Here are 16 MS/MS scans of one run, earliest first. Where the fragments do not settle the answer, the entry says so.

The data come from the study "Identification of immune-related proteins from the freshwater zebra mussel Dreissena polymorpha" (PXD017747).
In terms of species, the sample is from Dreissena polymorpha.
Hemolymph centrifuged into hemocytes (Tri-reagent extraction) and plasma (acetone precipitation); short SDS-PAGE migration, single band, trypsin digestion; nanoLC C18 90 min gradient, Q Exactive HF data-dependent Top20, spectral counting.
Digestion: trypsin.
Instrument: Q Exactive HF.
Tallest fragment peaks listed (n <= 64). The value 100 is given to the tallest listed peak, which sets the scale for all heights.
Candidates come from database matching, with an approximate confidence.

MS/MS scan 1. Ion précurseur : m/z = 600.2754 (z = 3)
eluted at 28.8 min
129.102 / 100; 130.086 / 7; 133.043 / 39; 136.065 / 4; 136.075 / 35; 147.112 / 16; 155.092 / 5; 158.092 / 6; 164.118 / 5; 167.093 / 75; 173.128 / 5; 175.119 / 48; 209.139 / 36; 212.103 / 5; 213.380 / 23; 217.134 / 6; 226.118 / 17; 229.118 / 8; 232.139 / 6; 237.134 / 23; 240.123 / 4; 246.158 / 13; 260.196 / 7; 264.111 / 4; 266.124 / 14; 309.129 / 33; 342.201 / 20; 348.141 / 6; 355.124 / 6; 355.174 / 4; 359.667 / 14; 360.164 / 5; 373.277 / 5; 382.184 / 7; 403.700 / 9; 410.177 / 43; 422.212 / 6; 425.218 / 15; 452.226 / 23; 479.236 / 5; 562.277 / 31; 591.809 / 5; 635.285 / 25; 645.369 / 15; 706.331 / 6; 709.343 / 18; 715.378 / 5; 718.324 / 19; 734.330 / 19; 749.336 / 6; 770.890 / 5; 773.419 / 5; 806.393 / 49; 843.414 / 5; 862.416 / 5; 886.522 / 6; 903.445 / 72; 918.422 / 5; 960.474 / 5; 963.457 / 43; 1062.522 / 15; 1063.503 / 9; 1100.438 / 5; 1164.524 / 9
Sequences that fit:
* H(cam)NTPQTC(cam)PPFHYSR, toss-up, 55%
* (cam)-HNTPQTC(cam)PPFHYSR, long shot, 20%
Localization is not certain.
Peak identities (first sequence):
y1	175.119
y3	425.218
y4	562.277
y5	709.343
y5 2+	355.174
y6	806.393
y6 2+	403.700
y7	903.445
y7 2+	452.226
y9	1164.524
b2	309.129
b3	410.177
b5	635.285
y1-NH3	158.092
b6-H2O	718.324
b6-H2O 2+	359.667
a1	167.093
a3	382.184
PQ internal	226.118
PPFH internal	479.236
imm C(cam)	133.043
imm Y	136.075

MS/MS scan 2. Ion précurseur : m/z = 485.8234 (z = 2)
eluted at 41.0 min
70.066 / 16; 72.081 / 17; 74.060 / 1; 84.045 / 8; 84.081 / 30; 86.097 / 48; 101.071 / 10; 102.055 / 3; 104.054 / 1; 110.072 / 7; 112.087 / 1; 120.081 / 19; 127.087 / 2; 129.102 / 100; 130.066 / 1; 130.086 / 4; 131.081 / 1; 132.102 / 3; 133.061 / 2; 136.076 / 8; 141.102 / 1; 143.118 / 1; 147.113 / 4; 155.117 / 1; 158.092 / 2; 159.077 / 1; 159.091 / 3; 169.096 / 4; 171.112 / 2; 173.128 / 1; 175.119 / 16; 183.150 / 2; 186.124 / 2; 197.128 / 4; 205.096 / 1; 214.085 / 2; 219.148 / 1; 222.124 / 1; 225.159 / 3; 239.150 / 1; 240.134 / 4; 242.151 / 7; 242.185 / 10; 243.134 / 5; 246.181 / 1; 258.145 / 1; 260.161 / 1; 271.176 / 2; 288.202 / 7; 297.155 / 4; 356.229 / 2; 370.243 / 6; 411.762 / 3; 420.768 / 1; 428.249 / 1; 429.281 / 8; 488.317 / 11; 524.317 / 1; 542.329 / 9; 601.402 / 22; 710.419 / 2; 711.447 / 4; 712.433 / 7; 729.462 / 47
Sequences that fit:
* LKQLSLLR, very likely, 90%
Error: -1.3 ppm; Intensity explained: 49%; Residues the ladder does not order: S5-L6
Peak identities:
y1	175.119
y2	288.202
y4	488.317
y5	601.402
y6	729.462
y7 2+	429.281
b2	242.185
b3	370.243
y1-NH3	158.092
y2-NH3	271.176
y6-H2O	711.447
y6-NH3	712.433
y6-H2O 2+	356.229
y7-NH3 2+	420.768
b2-NH3	225.159
imm Q-NH3	84.045
imm K-NH3	84.081
imm L/I	86.097
imm Q	101.071
imm R-NH3	112.087

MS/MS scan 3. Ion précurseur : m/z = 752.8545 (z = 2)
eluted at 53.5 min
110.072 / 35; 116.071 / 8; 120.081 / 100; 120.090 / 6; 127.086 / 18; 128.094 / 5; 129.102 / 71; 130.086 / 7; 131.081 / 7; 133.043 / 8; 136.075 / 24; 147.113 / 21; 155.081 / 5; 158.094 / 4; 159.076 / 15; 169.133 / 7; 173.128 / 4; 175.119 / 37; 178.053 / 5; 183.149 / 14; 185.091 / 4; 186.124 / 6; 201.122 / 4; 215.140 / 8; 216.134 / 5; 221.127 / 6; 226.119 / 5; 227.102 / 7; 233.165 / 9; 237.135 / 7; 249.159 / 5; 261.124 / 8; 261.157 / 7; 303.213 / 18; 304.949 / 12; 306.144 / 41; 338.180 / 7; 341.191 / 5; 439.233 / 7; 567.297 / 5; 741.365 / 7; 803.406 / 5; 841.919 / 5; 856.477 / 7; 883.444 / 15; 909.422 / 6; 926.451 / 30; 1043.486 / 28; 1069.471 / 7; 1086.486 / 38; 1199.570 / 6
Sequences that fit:
* SAFLC(cam)GQMK(carb)TYR, very likely, 85%
Error: -1.2 ppm; Intensity explained: 47%; Residues the ladder does not order: S1-A2, G6-Q7, M8-K9
Peak identities:
y1	175.119
y2	338.180
y3	439.233
y5	741.365
y7	926.451
y8	1086.486
y9	1199.570
b2	159.076
b3	306.144
y1-NH3	158.094
y7-NH3	909.422
y8-NH3	1069.471
a2	131.081
imm F	120.081
imm C(cam)	133.043
imm Y	136.075

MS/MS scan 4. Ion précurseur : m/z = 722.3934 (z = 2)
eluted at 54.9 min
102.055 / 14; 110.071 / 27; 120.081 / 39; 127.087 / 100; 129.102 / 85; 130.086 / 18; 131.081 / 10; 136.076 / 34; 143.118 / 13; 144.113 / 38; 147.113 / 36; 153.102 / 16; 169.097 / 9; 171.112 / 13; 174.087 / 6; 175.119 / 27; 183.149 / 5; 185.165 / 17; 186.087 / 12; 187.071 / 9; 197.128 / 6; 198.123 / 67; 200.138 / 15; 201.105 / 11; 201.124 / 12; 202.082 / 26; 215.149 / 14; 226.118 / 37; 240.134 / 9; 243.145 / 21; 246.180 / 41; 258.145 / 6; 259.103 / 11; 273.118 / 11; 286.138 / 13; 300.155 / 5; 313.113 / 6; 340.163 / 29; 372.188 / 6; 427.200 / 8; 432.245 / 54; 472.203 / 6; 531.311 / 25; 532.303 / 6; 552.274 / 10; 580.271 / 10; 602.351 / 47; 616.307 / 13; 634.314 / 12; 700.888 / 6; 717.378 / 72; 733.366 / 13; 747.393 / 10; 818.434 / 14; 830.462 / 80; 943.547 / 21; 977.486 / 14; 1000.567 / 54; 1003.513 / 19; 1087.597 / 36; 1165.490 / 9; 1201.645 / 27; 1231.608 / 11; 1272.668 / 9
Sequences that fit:
* K(carb)ANSGLIDAVGEVK, very likely, 85%
Error: -0.5 ppm; Intensity explained: 62%; Residues the ladder does not order: G11-E12
Peak identities:
y1	147.113
y2	246.180
y4	432.245
y5	531.311
y6	602.351
y7	717.378
y8	830.462
y9	943.547
y10	1000.567
y11	1087.597
y12	1201.645
y13	1272.668
b2	243.145
y1-H2O	129.102
y1-NH3	130.086
b2-NH3	226.118
b3-NH3	340.163
a1	144.113
a2	215.149
GL-CO internal	143.118
GL internal	171.112
NS-CO internal	174.087
AN internal	186.087
DA internal	187.071
NS internal	202.082
SGL-H2O internal	240.134
SGL internal	258.145
NSG internal	259.103
ANS internal	273.118
DAV internal	286.138
IDA internal	300.155
NSGL internal	372.188
imm E	102.055

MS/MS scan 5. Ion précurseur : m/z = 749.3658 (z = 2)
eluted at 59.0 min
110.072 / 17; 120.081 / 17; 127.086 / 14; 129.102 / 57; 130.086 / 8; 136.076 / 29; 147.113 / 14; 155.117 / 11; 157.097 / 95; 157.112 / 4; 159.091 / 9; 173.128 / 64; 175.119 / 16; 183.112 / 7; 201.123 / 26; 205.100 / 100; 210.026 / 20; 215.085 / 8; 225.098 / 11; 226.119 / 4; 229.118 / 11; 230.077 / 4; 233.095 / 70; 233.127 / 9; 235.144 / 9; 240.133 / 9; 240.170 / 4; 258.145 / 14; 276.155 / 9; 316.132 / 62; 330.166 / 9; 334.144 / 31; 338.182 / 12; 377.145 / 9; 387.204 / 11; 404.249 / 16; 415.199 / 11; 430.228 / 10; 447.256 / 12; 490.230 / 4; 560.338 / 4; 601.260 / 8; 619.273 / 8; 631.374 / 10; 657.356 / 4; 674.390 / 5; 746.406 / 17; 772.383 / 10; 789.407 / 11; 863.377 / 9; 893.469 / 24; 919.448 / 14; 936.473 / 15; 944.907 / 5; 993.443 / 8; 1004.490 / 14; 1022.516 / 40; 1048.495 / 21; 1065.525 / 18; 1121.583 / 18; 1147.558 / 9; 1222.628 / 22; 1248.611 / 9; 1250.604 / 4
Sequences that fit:
* TMTVEFDNLK(carb)EK, very likely, 90%
Error: -0.7 ppm; Intensity explained: 58%; Residues the ladder does not order: T1-M2
Peak identities:
y1	147.113
y2	276.155
y3	447.256
y4	560.338
y5	674.390
y6	789.407
y7	936.473
y8	1065.525
b2	233.095
b3	334.144
y1-H2O	129.102
y1-NH3	130.086
y2-H2O	258.145
y3-NH3	430.228
y5-NH3	657.356
y6-NH3	772.383
y7-NH3	919.448
y8-NH3	1048.495
y9-NH3	1147.558
y10-NH3	1248.611
b2-H2O	215.085
b3-H2O	316.132
b4-H2O	415.199
a2	205.100
TV-CO internal	173.128
TV-H2O internal	183.112
TV internal	201.123
VE internal	229.118
DN internal	230.077
TVE internal	330.166
FDN internal	377.145
FDNL internal	490.230
imm F	120.081

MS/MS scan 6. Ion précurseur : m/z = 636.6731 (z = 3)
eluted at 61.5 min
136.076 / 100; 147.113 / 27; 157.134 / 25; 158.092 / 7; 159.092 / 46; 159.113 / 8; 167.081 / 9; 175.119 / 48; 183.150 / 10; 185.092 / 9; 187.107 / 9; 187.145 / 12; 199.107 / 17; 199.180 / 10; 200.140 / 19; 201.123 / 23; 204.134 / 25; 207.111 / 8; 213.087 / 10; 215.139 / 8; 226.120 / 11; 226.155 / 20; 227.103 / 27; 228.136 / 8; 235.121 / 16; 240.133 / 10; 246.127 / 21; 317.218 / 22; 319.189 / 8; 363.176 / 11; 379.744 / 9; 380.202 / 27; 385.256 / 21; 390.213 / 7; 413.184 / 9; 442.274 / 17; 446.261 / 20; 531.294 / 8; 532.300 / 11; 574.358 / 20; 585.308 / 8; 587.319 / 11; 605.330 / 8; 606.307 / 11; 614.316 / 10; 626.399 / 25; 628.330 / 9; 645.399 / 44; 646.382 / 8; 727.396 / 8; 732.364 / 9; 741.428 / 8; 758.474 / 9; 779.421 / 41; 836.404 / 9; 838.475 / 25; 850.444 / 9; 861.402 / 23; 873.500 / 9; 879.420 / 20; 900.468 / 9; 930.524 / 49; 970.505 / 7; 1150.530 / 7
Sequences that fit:
* AK(carb)HPEWSVGDIAKELGK, likely, 80%
* (carb)-AKHPEWSVGDIAKELGK, long shot, 10%
Localization is not certain.
Peak identities (first sequence):
y1	147.113
y2	204.134
y3	317.218
y3 2+	159.113
y4	446.261
y5	574.358
y6	645.399
y7	758.474
y7 2+	379.744
y8	873.500
y9	930.524
b3	380.202
b5	606.307
b7	879.420
b10	1150.530
y2-NH3	187.107
b2-NH3	226.120
b3-NH3	363.176
b7-H2O	861.402
PEW internal	413.184
imm W	159.092

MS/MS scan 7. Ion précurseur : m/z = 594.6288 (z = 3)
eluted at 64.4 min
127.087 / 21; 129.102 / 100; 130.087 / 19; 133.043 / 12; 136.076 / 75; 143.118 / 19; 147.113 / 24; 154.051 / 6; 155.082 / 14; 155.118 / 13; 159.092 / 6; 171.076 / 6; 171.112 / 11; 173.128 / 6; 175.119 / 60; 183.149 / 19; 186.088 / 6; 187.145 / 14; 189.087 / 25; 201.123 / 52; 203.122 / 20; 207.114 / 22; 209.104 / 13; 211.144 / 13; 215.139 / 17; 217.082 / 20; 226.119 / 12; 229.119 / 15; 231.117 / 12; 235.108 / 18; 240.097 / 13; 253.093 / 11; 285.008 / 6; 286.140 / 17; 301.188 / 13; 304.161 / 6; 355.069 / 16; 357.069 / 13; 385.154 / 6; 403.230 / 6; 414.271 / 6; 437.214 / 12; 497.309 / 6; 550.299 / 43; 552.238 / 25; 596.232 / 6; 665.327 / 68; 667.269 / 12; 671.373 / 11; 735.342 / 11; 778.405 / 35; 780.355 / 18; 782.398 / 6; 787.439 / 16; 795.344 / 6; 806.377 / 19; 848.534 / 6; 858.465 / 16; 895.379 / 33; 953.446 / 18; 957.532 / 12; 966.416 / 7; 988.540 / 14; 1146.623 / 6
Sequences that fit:
* DLAHDLDDAQQELK(carb)K, very likely, 90%
Error: +3.0 ppm; Intensity explained: 34%; Residues the ladder does not order: D1-L2, A3-H4, Q10-K14
Peak identities:
y1	147.113
b2	229.119
b4	437.214
b5	552.238
b6	665.327
b7	780.355
b8	895.379
b9	966.416
y1-H2O	129.102
y1-NH3	130.087
y2-NH3	301.188
y3-NH3	414.271
y5-NH3	671.373
a2	201.123

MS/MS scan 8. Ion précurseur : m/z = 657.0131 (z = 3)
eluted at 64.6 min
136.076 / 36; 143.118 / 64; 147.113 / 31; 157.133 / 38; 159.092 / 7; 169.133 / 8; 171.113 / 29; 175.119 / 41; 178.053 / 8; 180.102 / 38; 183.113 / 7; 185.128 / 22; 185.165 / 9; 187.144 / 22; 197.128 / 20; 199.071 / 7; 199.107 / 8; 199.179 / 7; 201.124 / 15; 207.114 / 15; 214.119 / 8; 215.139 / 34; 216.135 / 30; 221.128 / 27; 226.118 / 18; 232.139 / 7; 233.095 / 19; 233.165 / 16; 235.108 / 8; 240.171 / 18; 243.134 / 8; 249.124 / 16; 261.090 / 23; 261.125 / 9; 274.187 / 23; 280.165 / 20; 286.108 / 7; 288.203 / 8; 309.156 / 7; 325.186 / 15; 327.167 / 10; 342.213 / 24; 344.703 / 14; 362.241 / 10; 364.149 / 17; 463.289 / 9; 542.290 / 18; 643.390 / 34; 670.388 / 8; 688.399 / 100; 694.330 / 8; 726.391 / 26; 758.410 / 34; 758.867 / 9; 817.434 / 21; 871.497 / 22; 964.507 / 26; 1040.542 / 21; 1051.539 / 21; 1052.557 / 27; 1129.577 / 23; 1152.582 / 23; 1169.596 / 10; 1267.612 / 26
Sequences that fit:
* GLK(ac)LTFDTSFEPQTSKK, toss-up, 55%
* (ac)-GLKLTFDTSFEPQTSKK, long shot, 25%
Localization is not certain.
Peak identities (first sequence):
y1	147.113
y3	362.241
y4	463.289
y6	688.399
y6 2+	344.703
y8	964.507
y9	1051.539
y11	1267.612
b2	171.113
b7	817.434
b10	1152.582
y6-H2O	670.388
a2	143.118
PQT-H2O internal	309.156
PQT internal	327.167
TFD internal	364.149
PQTSK internal	542.290

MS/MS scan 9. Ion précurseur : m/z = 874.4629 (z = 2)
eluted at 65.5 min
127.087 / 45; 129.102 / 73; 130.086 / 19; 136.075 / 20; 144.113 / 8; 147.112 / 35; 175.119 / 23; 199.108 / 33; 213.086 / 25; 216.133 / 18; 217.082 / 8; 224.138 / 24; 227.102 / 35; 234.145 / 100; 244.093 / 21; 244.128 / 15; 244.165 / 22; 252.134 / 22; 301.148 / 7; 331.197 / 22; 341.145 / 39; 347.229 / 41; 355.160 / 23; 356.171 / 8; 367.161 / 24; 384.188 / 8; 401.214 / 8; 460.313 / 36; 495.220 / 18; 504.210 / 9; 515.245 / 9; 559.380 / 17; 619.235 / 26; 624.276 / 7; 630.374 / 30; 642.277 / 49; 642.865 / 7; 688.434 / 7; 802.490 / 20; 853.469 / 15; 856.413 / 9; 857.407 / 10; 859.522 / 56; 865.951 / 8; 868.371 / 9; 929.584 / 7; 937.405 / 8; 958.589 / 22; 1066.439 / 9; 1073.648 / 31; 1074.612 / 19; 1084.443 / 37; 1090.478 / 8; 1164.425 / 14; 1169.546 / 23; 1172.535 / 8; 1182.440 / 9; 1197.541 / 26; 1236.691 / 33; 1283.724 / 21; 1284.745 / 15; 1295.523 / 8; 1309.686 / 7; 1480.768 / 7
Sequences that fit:
* K(carb)PDQYDVGSGVVLLSK, very likely, 85%
Error: -2.3 ppm; Intensity explained: 48%; Residues the ladder does not order: K1-D3, Y5-D6, G8-G10
Peak identities:
y1	147.112
y2	234.145
y3	347.229
y4	460.313
y5	559.380
y9	859.522
y10	958.589
y12	1236.691
b3	384.188
b10	1090.478
y1-H2O	129.102
y1-NH3	130.086
y2-H2O	216.133
b2-NH3	252.134
b3-NH3	367.161
b4-NH3	495.220
a1	144.113
p-NH3 2+	865.951
VGS internal	244.128
VGSG internal	301.148
PDQ internal	341.145
PDQY internal	504.210
PDQYD internal	619.235
imm Y	136.075

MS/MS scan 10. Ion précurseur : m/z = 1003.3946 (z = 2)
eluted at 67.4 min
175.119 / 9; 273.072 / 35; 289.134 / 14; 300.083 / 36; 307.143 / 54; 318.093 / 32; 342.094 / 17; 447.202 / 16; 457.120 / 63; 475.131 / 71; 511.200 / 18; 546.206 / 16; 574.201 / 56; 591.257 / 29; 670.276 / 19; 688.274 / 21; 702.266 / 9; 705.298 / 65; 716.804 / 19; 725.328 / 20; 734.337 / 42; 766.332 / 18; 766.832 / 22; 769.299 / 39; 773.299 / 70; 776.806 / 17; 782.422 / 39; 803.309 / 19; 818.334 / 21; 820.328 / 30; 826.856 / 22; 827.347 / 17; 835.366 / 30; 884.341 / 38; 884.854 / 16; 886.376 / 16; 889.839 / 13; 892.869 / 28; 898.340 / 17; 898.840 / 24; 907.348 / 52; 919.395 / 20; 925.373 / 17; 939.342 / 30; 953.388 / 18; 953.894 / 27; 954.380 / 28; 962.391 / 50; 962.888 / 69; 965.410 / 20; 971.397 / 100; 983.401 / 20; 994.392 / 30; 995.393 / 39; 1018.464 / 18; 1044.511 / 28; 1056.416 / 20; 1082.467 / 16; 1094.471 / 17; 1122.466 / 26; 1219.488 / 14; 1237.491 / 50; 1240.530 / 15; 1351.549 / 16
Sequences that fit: not identified

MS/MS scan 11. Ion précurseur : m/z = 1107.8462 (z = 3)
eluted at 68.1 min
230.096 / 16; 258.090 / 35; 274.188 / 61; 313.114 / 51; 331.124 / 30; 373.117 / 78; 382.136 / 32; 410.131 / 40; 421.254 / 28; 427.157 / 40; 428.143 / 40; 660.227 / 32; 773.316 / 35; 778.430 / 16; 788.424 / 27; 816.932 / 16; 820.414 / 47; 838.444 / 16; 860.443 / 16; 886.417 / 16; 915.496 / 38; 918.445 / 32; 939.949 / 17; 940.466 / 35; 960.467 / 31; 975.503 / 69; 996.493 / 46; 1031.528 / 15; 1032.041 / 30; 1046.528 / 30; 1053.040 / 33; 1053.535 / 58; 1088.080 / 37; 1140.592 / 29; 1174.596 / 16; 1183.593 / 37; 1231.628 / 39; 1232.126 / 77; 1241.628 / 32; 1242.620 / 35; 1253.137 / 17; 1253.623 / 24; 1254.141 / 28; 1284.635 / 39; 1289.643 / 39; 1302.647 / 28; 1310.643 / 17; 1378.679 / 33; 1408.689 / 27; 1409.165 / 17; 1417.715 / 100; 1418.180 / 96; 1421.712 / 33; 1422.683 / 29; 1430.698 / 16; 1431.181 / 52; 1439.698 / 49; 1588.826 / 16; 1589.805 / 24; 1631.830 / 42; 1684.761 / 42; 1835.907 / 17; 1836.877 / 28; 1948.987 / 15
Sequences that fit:
* GGSENPC(cam)DGTEIILC(cam)SPIHTHMHWK(carb)FVR, very likely, 85%
Error: -3.3 ppm; Intensity explained: 35%; Residues the ladder does not order: G1-E4, N5-C7, G9-I12, C15-S16, P17-I18, W24-K25, V27-R28
Peak identities:
y2	274.188
y3	421.254
y5	778.430
y6	915.496
y7	1046.528
y8	1183.593
y9	1284.635
y10	1421.712
y12	1631.830
y14 2+	939.949
y15 2+	996.493
y16 2+	1053.040
y20 2+	1253.137
y21 2+	1310.643
b4	331.124
b4-H2O	313.114
b5-H2O	427.157
b5-NH3	428.143
PC(cam)D internal	373.117
PC(cam)DGTE internal	660.227
y16 2+ M+1	1053.535

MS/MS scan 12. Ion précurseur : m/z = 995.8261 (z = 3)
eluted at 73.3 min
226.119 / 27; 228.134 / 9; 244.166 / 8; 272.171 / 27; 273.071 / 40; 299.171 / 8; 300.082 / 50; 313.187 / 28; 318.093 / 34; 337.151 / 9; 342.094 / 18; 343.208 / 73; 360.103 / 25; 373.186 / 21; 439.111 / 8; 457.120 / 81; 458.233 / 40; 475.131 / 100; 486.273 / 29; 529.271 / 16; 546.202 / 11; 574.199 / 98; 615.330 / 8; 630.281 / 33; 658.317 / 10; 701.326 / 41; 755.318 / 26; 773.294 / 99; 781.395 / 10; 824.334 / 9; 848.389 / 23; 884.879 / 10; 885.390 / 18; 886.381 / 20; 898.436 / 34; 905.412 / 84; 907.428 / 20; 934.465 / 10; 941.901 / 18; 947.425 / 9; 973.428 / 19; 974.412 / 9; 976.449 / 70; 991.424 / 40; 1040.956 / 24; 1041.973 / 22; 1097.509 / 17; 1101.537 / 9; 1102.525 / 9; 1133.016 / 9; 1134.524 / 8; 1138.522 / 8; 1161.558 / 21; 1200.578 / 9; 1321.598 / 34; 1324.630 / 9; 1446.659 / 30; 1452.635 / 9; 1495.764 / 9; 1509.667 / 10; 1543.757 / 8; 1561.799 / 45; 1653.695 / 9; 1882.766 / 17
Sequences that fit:
* ENKLNIWADFEEPVVVKEADEPQER as its M+1 isotope, toss-up, 55%
* EN(deam)KLNIWADFEEPVVVKEADEPQER, long shot, 5%
Either deamidation, or the instrument picked a heavier isotope.
Peak identities (first sequence):
y4	529.271
y5	658.317
y8	973.428
y9	1101.537
y10	1200.578
y13	1495.764
y6-H2O	755.318

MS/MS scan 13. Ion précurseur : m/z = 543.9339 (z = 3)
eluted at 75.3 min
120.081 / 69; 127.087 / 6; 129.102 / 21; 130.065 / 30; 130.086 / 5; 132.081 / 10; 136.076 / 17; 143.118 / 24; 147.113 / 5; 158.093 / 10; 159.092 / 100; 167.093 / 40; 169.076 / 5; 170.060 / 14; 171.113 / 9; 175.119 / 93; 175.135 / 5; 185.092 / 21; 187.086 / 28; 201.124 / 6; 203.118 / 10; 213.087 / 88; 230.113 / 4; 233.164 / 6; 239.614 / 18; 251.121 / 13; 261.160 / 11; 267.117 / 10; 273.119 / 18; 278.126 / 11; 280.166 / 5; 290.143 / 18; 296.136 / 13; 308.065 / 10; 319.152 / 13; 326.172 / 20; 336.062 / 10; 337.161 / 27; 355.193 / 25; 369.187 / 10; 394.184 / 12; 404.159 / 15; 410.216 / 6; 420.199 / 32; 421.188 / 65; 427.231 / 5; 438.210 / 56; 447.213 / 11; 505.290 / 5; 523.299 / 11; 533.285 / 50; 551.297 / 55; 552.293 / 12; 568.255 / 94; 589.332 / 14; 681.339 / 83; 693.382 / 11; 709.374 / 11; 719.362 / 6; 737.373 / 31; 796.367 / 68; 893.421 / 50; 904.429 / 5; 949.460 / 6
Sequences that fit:
* AAH(cam)TLWPDLFMDR, likely, 65%
* (cam)-AAHTLWPDLFMDR, long shot, 10%
Localization is not certain.
Peak identities (first sequence):
y1	175.119
y2	290.143
y3	421.188
y4	568.255
y5	681.339
y6	796.367
y7	893.421
y7 2+	447.213
b3	337.161
b4	438.210
b5	551.297
b6	737.373
b6 2+	369.187
b8	949.460
y1-NH3	158.093
y2-NH3	273.119
y3-NH3	404.159
b3-H2O	319.152
b4-H2O	420.199
b5-H2O	533.285
b6-H2O	719.362
a4	410.216
a5	523.299
a6	709.374
PD-CO internal	185.092
PD internal	213.087
LF-CO internal	233.164
LF internal	261.160
H(cam)T-H2O internal	278.126
H(cam)T internal	296.136
PDL internal	326.172
imm F	120.081
imm W	159.092

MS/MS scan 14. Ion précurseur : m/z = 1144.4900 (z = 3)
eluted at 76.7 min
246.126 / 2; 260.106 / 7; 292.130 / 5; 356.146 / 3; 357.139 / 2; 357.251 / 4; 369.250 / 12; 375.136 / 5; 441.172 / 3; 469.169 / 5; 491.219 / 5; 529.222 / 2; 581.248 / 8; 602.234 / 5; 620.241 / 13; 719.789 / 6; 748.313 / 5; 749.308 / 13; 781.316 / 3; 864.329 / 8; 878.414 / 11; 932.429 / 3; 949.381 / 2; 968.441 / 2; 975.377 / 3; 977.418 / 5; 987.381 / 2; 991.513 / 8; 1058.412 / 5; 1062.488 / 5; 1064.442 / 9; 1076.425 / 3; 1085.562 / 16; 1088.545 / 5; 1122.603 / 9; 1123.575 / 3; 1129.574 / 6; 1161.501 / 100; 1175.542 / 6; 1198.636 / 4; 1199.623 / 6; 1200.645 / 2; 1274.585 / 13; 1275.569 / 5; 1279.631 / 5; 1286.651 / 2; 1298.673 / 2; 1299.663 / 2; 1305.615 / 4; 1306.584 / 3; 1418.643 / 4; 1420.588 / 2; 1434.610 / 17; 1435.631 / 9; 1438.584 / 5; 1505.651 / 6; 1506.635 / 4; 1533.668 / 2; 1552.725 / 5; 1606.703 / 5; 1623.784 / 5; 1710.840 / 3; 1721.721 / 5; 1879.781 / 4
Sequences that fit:
* C(cam)VDTGSPEETYQALSADTAC(cam)IPSLDEENSDR as its M+1 isotope, near certain, 99%
Intensity explained: 59%; Residues the ladder does not order: C1-V2, T4-S6, P7-E9, Y11-A13, S15-A16, N28-R31
Peak identities:
y4	491.219
y6	749.308
y7	864.329
y8	977.418
y9	1064.442
y10	1161.501
y10 2+	581.248
y11	1274.585
y12	1434.610
y13	1505.651
y14	1606.703
y15	1721.721
y17	1879.781
b2	260.106
b3	375.136
b6	620.241
b9	975.377
b10	1076.425
b13	1438.584
b6-H2O	602.234
b10-H2O	1058.412
b13-H2O	1420.588
b14-H2O	1533.668
YQ internal	292.130
PEE internal	356.146
PEETYQ internal	748.313

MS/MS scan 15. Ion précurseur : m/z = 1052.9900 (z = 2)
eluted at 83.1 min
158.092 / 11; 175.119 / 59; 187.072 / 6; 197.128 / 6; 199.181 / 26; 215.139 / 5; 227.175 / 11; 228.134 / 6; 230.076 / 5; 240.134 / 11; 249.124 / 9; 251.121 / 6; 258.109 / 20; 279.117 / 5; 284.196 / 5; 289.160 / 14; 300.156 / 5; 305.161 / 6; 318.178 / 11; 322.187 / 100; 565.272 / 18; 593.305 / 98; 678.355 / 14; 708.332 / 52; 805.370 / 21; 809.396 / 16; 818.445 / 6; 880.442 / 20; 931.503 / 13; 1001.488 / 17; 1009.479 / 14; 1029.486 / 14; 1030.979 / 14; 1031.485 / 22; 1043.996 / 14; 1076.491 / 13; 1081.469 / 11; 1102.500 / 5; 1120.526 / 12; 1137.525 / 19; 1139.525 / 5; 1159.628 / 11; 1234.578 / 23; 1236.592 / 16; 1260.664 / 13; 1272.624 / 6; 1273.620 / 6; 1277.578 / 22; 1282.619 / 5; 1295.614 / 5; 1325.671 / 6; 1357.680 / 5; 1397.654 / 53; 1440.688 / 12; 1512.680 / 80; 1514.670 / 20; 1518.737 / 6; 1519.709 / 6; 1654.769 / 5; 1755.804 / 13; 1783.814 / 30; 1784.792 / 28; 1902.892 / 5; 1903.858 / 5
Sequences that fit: no reliable match

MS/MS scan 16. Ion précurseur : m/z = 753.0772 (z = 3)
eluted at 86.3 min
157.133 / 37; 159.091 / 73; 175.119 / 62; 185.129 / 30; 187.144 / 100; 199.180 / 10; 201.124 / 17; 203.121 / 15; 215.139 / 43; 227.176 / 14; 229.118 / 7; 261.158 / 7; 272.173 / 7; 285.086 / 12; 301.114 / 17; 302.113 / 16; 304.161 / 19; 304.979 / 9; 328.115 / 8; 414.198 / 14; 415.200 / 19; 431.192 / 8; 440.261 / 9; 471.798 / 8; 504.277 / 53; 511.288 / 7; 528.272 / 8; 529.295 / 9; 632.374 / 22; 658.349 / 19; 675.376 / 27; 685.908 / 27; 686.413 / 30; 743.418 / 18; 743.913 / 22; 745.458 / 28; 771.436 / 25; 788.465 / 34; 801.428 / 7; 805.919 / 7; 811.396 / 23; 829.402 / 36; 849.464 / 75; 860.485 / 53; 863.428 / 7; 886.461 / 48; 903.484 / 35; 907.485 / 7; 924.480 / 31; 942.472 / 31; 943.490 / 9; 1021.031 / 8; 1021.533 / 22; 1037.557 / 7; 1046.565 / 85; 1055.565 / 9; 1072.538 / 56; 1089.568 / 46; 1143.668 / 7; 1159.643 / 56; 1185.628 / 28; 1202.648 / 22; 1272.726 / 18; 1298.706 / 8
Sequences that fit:
* IATSGVDGQLIIWDIK(carb)SLER, very likely, 90%
Error: -0.7 ppm; Intensity explained: 53%; Residues the ladder does not order: I1-A2, T3-V6, D7-Q9, S17-L18
Peak identities:
y1	175.119
y2	304.161
y4	504.277
y5	675.376
y6	788.465
y7	903.484
y8	1089.568
y9	1202.648
b2	185.129
b6	529.295
b9	829.402
b10	942.472
b11	1055.565
y5-NH3	658.349
y6-NH3	771.436
y7-NH3	886.461
y8-NH3	1072.538
y9-NH3	1185.628
y10-NH3	1298.706
b6-H2O	511.288
b9-H2O	811.396
b10-H2O	924.480
b11-H2O	1037.557
a2	157.133
LI-CO internal	199.180
SL internal	201.124
LI internal	227.176
DI internal	229.118
DGQ internal	301.114
WD internal	302.113
DGQL internal	414.198
imm W	159.091